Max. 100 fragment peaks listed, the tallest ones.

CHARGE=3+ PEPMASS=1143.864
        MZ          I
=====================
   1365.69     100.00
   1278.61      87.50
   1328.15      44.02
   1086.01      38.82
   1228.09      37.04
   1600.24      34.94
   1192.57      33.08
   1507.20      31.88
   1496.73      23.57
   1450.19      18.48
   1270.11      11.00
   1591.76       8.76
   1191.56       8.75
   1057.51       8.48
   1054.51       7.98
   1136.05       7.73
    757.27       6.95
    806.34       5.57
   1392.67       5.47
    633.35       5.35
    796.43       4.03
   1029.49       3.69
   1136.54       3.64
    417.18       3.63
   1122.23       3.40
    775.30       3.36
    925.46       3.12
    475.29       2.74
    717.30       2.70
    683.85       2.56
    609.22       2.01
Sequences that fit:
  MVGENN(deam)EVTANVGGGSSSNKMPTLEEYGTNLTK - likely
  MVGEN(deam)NEVTANVGGGSSSNKMPTLEEYGTNLTK - unlikely
Too few site-determining ions to place the modification firmly.
Source protein: Chaperone protein ClpC1, chloroplastic (CLPC1, Q9FI56); Residues: 234-266; Species: Arabidopsis thaliana; Measured neutral mass: 3428.570 Da
Ion assignments (top candidate): y4 (475.29); y6 (633.35); y7 (796.43); y8 (925.46); y9 (1054.51); y12 (1365.69); y13 (1496.73); y20++ (1057.51); y21++ (1086.01); y23++ (1192.57); y24++ (1228.09); y25++ (1278.61); y26++ (1328.15); y27++ (1392.67); y28++ (1450.19); y29++ (1507.20); y31++ (1600.24); b4 (417.18); b7 (775.30); y25-NH3++ (1270.11); b7-H2O (757.27)

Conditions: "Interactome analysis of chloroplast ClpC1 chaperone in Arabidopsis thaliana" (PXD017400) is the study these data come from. Sample source (organism): Arabidopsis thaliana. Digested with trypsin. Acquired on Q Exactive.